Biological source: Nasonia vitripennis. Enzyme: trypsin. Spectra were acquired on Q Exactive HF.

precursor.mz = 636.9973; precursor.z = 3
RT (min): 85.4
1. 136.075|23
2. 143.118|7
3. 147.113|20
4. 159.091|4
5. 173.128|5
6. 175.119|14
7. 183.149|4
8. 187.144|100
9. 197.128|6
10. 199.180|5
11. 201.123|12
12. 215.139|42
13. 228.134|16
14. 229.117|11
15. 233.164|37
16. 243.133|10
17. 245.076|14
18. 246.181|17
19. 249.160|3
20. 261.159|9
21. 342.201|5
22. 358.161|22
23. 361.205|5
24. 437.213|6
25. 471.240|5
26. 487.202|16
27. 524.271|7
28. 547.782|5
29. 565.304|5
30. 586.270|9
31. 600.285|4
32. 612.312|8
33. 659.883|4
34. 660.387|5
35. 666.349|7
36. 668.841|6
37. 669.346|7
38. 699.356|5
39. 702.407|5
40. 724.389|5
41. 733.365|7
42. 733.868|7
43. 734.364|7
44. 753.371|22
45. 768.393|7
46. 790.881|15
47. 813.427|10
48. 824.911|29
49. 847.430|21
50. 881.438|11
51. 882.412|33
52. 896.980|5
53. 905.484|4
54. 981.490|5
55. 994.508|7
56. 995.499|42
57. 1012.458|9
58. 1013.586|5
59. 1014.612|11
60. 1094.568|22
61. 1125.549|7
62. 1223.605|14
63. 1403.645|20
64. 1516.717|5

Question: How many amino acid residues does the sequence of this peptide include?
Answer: It contains 15 residues.

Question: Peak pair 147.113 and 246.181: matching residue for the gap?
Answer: Between the peaks lies a gap of 99.068, matching valine (V), for which the residue mass is 99.068.

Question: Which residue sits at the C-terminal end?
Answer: K (lysine).

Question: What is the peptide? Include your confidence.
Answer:
1. FLADRPFFFMIYDVK (0.98)

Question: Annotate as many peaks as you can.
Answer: a2 = 233.164, y13++ = 824.911, immonium Y = 136.075, b7 = 847.430, y1 = 147.113, y2 = 246.181, y14++ = 881.438, b2 = 261.159, y4 = 524.271, b8 = 994.508, y6 = 768.393, y3 = 361.205
Likely also present: TLIDELEVIEGMKFDR (3+), giving y1 = 175.119, b2 = 215.139, y3 = 437.213, y4 = 565.304, y6 = 753.371, y7 = 882.412, y8 = 995.499, y9 = 1094.568, y10 = 1223.605